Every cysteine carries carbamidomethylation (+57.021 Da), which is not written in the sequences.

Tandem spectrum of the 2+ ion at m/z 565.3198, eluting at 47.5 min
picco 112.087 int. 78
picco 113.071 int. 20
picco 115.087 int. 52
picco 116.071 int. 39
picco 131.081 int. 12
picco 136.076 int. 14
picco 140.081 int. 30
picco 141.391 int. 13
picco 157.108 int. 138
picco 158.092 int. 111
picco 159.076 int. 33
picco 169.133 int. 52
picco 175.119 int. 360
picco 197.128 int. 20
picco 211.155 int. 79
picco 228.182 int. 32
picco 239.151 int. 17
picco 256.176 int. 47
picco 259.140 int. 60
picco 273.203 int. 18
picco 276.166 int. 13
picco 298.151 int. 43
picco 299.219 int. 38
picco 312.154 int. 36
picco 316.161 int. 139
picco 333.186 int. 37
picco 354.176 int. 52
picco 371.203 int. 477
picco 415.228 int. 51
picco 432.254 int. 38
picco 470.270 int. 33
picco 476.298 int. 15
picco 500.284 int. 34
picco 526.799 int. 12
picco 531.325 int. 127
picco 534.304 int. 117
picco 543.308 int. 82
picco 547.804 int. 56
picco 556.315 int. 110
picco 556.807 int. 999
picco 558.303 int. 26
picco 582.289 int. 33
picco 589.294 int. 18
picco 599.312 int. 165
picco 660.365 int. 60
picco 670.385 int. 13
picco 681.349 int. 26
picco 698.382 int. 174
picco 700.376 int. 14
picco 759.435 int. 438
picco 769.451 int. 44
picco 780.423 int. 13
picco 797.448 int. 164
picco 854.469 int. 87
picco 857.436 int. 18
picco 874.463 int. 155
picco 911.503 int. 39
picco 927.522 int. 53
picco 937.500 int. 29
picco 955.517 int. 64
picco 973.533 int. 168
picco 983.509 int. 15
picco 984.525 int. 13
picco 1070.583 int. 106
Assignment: IERAIDVGTR, 0.99
Modifications: none
Formula: C47H84N16O16
Calculated mass: 1128.6251 Da
Share of listed intensity explained: 52%
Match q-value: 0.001
Source protein: Isoform 3 of Endothelial differentiation-related factor 1 (EDF1, O60869-3)
Location: 124-133
Protein's organism: Homo sapiens
Order taken from the database: I1-A4, I5-D6
Labelled peaks:
y1	175.119
y2	276.166
y3	333.186
y4	432.254
y6	660.365
b4	470.270
b6	698.382
b7	797.448
b8	854.469
b9	955.517
y1-H2O	157.108
y1-NH3	158.092
y2-NH3	259.140
y3-NH3	316.161
y4-NH3	415.228
b6-NH3	681.349
b7-NH3	780.423
b9-H2O	937.500
a6	670.385
a7	769.451
a9	927.522
precursor-H2O^2+	556.315
precursor-NH3^2+	556.807
int. GT-CO	131.081
int. GT	159.076
immonium R-NH3	112.087

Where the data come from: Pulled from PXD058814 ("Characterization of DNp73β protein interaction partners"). Species: Homo sapiens. Sample details: strain: Saos-2; material: cells; genotype: adenoviral overexpression of DNp73beta; extract: co-immunoprecipitate. Enzymatic digestion was performed using trypsin. The peptide ions were fragmented by HCD; the mass spectrometer was Q Exactive HF.